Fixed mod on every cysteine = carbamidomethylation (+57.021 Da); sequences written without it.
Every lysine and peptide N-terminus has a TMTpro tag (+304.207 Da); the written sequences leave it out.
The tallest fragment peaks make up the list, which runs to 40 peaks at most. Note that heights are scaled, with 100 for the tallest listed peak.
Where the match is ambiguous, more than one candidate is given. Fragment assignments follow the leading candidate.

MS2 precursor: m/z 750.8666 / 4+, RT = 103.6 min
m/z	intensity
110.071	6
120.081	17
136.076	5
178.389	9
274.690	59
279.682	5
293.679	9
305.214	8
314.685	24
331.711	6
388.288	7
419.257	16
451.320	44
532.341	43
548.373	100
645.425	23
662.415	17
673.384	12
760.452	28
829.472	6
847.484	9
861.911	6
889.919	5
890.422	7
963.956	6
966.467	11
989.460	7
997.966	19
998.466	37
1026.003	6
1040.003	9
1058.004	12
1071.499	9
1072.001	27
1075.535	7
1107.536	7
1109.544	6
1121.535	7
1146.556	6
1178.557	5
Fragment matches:
451.32: y1
548.37: y2
274.69: y2++
662.42: y3
331.71: y3++
419.26: b1
532.34: b2
645.43: b3
760.45: b4
847.48: b5
1109.54: b7
889.92: b13++
829.47: b5-H2O
997.97: b15-H3PO4++
1071.50: b16-H3PO4++
110.07: Imm-H
120.08: Imm-F
305.21: whole tag
890.42: b13++ isotope
998.47: b15-H3PO4++ isotope
Ranking:
#1 NLIDSM[Oxidation]DQEAFHGFS[Phospho]FVNPK (confidence 0.98)
Formula: C119[13C]14H201N28[15N]4O42PS | Matched intensity: 71% | Cleavages seen: 10 of 19 | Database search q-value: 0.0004 | Protein: Protein kinase C delta type (Prkcd, P28867) | Residues: 648-667 | Organism: Mus musculus | Residues whose order the peaks leave open: M6-D7, Q8-G13, F14-V17

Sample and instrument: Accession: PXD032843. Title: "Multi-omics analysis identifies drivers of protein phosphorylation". Sampled organism(s): Mus musculus. Experimental condition: strain: Collaborative Cross strains (mixed in multiplex); material: kidney; treatment: fasted 6 hours; extract: Fe-NTA phosphopeptide enrichment; multiplexed samples: male and female mice of 58 Collaborative Cross strains plus pooled reference. Protein digestion was performed with trypsin. Fragmentation was done with HCD.